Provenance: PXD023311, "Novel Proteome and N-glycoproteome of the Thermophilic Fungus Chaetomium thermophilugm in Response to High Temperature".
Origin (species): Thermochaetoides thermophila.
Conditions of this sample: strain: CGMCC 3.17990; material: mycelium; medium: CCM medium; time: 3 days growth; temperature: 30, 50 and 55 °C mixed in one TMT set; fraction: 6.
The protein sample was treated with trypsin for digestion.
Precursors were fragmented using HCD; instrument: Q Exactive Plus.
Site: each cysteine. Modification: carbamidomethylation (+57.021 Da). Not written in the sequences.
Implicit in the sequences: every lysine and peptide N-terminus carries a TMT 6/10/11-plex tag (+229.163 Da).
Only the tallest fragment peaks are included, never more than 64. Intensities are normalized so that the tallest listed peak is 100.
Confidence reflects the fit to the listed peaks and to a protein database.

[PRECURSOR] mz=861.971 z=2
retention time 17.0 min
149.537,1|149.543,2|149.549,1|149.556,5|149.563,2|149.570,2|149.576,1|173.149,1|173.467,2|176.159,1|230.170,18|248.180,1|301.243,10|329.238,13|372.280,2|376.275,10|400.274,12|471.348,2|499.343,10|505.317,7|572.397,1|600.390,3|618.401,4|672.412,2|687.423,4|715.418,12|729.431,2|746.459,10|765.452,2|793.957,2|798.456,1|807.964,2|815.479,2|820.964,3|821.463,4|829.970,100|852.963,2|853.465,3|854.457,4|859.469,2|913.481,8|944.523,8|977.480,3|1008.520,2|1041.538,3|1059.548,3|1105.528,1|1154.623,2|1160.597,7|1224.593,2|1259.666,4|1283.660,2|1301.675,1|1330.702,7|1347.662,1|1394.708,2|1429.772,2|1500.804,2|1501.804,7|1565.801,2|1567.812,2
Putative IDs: {"VAVTDM[Oxidation]DQIEK": "firm, 99%"}
Chemical formula: C68[13C]8H129N15[15N]2O25S
Matched intensity: 83%
Protein match: peptidylprolyl isomerase (CTHT_0030680, G0S447)
Location: 620-630
Organism: Chaetomium thermophilum
Neutral mass: 1721.927 Da
Residues whose order the peaks leave open: M6-D7
Peak identities:
376.275 y1 +K
505.317 y2 +E
618.401 y3 +I
746.459 y4 +Q
1008.520 y6 +M[Oxidation]D
1224.593 y8 +TD
1394.708 y10 +AV
329.238 b1 +V
400.274 b2 +A
499.343 b3 +V
600.390 b4 +T
715.418 b5 +D
977.480 b7 +M[Oxidation]D
1105.528 b8 +Q
1347.662 b10 +IE
729.431 y4-NH3
944.523 y6-CH4SO
1059.548 y7-CH4SO
1160.597 y8-CH4SO
1259.666 y9-CH4SO
1330.702 y10-CH4SO
798.456 b6-CH4SO
913.481 b7-CH4SO
1041.538 b8-CH4SO
1154.623 b9-CH4SO
1283.660 b10-CH4SO
301.243 a1
372.280 a2
471.348 a3
572.397 a4
687.423 a5
829.970 precursor-CH4SO++
852.963 precursor-H2O++
230.170 cleaved tag
853.465 precursor-H2O++ isotope